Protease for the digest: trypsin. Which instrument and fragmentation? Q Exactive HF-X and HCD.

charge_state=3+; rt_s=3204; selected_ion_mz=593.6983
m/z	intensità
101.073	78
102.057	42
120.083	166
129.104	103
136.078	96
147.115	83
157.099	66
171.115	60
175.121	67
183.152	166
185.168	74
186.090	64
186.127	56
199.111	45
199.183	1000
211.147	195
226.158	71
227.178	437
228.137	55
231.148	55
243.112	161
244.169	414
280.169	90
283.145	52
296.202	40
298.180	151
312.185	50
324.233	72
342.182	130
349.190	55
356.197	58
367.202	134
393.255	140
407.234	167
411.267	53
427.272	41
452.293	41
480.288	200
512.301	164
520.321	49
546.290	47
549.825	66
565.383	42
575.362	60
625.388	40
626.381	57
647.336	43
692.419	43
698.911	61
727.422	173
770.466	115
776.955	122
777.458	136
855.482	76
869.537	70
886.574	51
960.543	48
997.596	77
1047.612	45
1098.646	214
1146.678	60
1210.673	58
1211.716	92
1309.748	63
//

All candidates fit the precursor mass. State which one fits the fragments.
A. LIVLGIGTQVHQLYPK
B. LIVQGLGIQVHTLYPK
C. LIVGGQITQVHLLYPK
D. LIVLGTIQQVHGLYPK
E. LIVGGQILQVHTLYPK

Candidate C.

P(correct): 99%
Peak annotations: 147.115 [y1+], 244.169 [y2+], 407.234 [y3+], 520.321 [y4+], 770.466 [y6+], 869.537 [y7+], 997.596 [y8+], 1098.646 [y9+], 549.825 [y9++], 698.911 [y12++], 727.422 [y13++], 776.955 [y14++], 227.178 [b2+], 1146.678 [b11+], 129.104 [y1-H2O+], 226.158 [y2-H2O+], 199.183 [a2+], 157.099 [int(VG)], 186.090 [int(GQ)], 228.137 [int(QV)], 243.112 [int(GGQ)], 342.182 [int(VGGQ)], 356.197 [int(GGQI)], 101.073 [imm(Q)], 136.078 [imm(Y)], 777.458 [y14++ M+1]